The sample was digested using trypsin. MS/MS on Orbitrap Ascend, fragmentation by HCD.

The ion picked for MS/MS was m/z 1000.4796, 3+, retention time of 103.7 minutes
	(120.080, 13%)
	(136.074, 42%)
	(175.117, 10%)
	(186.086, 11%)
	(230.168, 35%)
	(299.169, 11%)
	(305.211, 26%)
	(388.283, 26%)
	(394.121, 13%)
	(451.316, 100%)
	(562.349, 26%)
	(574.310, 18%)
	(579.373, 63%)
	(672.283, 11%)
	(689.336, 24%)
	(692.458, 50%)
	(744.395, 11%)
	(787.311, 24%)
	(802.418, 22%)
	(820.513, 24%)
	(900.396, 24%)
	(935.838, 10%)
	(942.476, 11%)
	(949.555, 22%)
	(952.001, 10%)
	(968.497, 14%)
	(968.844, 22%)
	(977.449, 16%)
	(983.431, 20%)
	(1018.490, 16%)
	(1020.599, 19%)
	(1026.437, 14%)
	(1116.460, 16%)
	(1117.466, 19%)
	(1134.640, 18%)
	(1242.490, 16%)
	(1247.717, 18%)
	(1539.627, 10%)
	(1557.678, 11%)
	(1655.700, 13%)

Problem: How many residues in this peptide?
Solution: 21 amino acid residues.

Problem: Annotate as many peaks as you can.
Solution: 451.316 = y1; 579.373 = y2; 692.458 = y3; 820.513 = y4; 949.555 = y5; 1020.599 = y6; 1134.640 = y7; 1247.717 = y8; 942.476 = y14++; 672.283 = b3; 787.311 = b4; 900.396 = b5; 1116.460 = b7; 562.349 = y2-NH3; 574.310 = b3-H3PO4; 689.336 = b4-H3PO4; 802.418 = b5-H3PO4; 983.431 = b6-H2O; 1018.490 = b7-H3PO4; 186.086 = NA internal; 299.169 = LNA internal; 394.121 = YDD internal; 136.074 = Y immonium; 305.211 = whole tag; 1117.466 = b7 isotope

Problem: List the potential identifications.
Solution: [+304.2071]-S[+79.9663]AEDLTDGSYDDVLNAEQLQK[+304.2071] (almost certain)

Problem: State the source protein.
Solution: Isoform 2 of Armadillo repeat-containing protein 10 (ARMC10, Q8N2F6-2, Homo sapiens), residues 45 to 65 (not unique: other genes encoding it, 1).